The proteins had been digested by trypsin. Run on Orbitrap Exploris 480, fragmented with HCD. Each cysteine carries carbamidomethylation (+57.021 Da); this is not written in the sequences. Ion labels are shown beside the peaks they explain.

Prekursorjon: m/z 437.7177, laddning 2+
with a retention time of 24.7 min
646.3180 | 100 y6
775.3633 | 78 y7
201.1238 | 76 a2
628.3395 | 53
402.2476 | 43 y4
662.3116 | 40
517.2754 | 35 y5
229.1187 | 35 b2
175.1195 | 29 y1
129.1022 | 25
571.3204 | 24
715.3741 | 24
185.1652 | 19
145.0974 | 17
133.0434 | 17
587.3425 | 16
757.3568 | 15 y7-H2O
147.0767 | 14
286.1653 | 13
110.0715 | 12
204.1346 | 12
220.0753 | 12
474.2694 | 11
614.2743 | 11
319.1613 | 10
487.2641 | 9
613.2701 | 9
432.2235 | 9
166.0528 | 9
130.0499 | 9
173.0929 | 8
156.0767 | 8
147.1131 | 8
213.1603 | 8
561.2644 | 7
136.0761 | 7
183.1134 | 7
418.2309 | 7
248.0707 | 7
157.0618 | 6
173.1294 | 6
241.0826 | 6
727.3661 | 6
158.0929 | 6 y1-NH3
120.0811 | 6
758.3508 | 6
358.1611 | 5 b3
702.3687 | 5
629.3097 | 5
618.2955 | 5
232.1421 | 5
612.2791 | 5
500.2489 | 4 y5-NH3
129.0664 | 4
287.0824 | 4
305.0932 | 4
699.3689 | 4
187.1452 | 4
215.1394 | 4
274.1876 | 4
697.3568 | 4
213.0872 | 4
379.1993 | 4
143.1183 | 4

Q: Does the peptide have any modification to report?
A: Negative.

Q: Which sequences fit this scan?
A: VEEDGGLR (prob. 99%)